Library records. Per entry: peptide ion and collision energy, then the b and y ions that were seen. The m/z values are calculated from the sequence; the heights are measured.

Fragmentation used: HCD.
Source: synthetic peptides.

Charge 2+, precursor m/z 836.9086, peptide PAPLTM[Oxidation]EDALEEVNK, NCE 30
147.11  4 (y1)
169.10  9 (b2)
261.16  14 (y2)
266.15  3 (b3)
360.22  5 (y3)
379.23  4 (b4)
459.23  2 (y8^2)
480.28  2 (b5)
489.27  6 (y4)
597.27  1 (y10^2)
618.31  5 (y5)
627.32  1 (b6)
647.80  4 (y11^2)
704.34  1 (y12^2)
731.39  3 (y6)
752.86  100 (y13^2)
788.38  9 (y14^2)
802.43  5 (y7)
871.39  2 (b8)
917.46  4 (y8)
942.42  2 (b9)
1046.50  7 (y9)
1055.51  3 (b10)
1184.55  2 (b11)
1193.54  6 (y10)
1294.58  11 (y11)
1313.59  3 (b12)
1407.67  2 (y12)
1412.66  1 (b13)
1504.72  5 (y13)
1526.70  1 (b14)

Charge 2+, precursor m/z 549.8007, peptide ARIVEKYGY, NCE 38
182.08  33 (y1)
228.15  13 (b2)
239.10  37 (y2)
341.23  10 (b3)
349.22  2 (b6^2)
402.17  5 (y3)
430.75  31 (b7^2)
440.30  24 (b4)
459.26  19 (b8^2)
530.26  5 (y4)
569.34  69 (b5)
659.30  2 (y5)
697.44  100 (b6)
758.37  2 (y6)
860.50  8 (b7)
871.46  1 (y7)
917.52  4 (b8)

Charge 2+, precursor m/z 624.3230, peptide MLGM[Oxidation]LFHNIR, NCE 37
175.12  41 (y1)
245.13  22 (b2)
288.20  17 (y2)
302.15  34 (b3)
343.69  14 (y5^2)
400.23  12 (y6^2)
402.25  31 (y3)
449.19  9 (b4)
473.75  3 (y7^2)
502.26  11 (y8^2)
539.30  86 (y4)
686.37  100 (y5)
799.46  74 (y6)
946.49  3 (y7)
1003.51  18 (y8)

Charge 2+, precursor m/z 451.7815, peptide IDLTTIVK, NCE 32
147.11  55 (y1)
229.12  34 (b2)
246.18  21 (y2)
359.27  9 (y3)
443.25  100 (b4)
460.31  13 (y4)
561.36  22 (y5)
674.44  50 (y6)
789.47  97 (y7)

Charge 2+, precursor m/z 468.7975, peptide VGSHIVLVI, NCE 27
132.10  51 (y1)
231.17  15 (y2)
297.17  3 (b6^2)
353.72  4 (b7^2)
381.19  4 (b4)
494.27  18 (b5)
593.34  34 (b6)
706.42  100 (b7)
805.49  36 (b8)

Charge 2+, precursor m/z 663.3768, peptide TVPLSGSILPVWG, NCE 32
201.12  16 (b2)
262.12  100 (y2)
298.18  13 (b3)
411.26  2 (b4)
458.24  33 (y4)
555.31  30 (b6)
571.32  10 (y5)
642.35  2 (b7)
755.43  4 (b8)
868.51  3 (b9)

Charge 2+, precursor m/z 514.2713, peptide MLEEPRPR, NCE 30
175.12  10 (y1)
245.13  27 (b2)
263.17  100 (y4^2)
272.17  15 (y2)
327.69  34 (y5^2)
374.17  15 (b3)
392.21  13 (y6^2)
427.22  1 (b7^2)
428.27  1 (y3)
448.75  25 (y7^2)
503.22  10 (b4)
525.33  41 (y4)
654.37  7 (y5)
756.37  7 (b6)
783.41  21 (y6)
853.42  4 (b7)
896.49  5 (y7)

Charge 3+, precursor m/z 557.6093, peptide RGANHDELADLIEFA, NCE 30
237.12  18 (y2)
366.17  1 (y3)
390.67  4 (b7^2)
447.21  5 (b8^2)
482.73  5 (b9^2)
540.25  100 (b10^2)
596.79  38 (b11^2)
651.30  1 (b6)
653.33  5 (b12^2)
717.85  7 (b13^2)
780.34  1 (b7)
964.46  2 (b9)
1079.49  6 (b10)
1192.57  5 (b11)

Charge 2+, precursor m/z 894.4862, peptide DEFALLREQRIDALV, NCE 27
231.17  3 (y2)
245.08  3 (b2)
392.15  4 (b3)
463.18  5 (b4)
576.27  3 (b5)
629.83  8 (b10^2)
686.37  8 (b11^2)
743.89  100 (b12^2)
772.45  31 (y13^2)
779.40  10 (b13^2)
814.48  13 (y7)
835.95  15 (b14^2)
836.97  75 (y14^2)
845.45  22 (b7)
943.52  3 (y8)
974.49  10 (b8)

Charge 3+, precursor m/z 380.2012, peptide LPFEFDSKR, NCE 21
152.11  1 (y2^2)
175.12  2 (y1)
195.63  31 (y3^2)
211.14  3 (b2)
253.14  1 (y4^2)
303.21  1 (y2)
326.67  3 (y5^2)
358.21  1 (b3)
390.25  4 (y3)
391.20  3 (y6^2)
464.73  30 (y7^2)
487.26  1 (b4)
505.27  3 (y4)
513.26  100 (y8^2)
634.32  1 (b5)
652.34  9 (y5)
749.35  4 (b6)
781.38  9 (y6)
928.45  3 (y7)

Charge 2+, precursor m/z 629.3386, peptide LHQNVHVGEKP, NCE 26
116.07  4 (y1)
244.17  8 (y2)
251.15  39 (b2)
365.19  5 (b6^2)
379.21  5 (b3)
430.23  5 (y4)
507.76  9 (b9^2)
529.30  5 (y5)
571.81  100 (b10^2)
572.80  32 (y10^2)
729.38  6 (b6)
828.45  9 (b7)
1007.53  29 (y9)
1014.51  11 (b9)

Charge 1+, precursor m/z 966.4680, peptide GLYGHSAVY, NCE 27
171.11  1 (b2)
281.15  1 (y2)
334.18  1 (b3)
391.20  1 (b4)
528.26  47 (b5)
576.28  18 (y5)
615.29  63 (b6)
633.30  15 (y6)
686.33  70 (b7)
785.39  100 (b8)
796.36  11 (y7)
909.45  1 (y8)

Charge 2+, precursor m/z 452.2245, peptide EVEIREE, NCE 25
148.06  8 (y1)
229.12  10 (b2)
273.65  1 (y4^2)
277.10  2 (y2)
338.17  3 (y5^2)
358.16  2 (b3)
378.70  1 (b6^2)
387.70  3 (y6^2)
433.20  77 (y3)
471.24  1 (b4)
546.29  57 (y4)
627.35  1 (b5)
675.33  100 (y5)
756.39  1 (b6)
774.40  3 (y6)